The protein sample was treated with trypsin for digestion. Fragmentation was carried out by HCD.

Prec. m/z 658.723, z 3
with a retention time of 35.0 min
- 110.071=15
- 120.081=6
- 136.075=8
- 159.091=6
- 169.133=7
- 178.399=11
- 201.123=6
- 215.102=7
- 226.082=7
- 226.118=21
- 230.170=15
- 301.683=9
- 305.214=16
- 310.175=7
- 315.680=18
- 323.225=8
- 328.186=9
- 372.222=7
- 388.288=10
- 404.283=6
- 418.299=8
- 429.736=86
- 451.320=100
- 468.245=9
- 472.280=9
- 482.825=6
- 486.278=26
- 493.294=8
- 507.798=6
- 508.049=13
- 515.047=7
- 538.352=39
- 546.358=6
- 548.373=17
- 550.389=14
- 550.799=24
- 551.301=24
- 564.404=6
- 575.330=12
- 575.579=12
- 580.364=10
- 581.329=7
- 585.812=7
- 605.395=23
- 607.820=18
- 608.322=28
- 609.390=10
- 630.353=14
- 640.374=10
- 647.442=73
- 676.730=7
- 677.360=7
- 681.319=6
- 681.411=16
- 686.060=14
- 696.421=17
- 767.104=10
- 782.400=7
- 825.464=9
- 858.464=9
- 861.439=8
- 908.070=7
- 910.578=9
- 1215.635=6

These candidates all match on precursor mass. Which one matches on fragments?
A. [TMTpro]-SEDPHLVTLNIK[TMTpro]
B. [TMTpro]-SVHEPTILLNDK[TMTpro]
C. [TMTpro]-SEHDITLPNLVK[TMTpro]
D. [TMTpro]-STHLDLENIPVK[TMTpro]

It's D: [TMTpro]-STHLDLENIPVK[TMTpro].

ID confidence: confident
Annotation: y1 (451.320), y2 (550.389), y3 (647.442), b2 (493.294), b3 (630.353), b3++ (315.680), b4++ (372.222), b5 (858.464), b5++ (429.736), b6++ (486.278), b7++ (550.799), b8++ (607.820), H immonium (110.071), tag ion (305.214), b7++ 13C (551.301)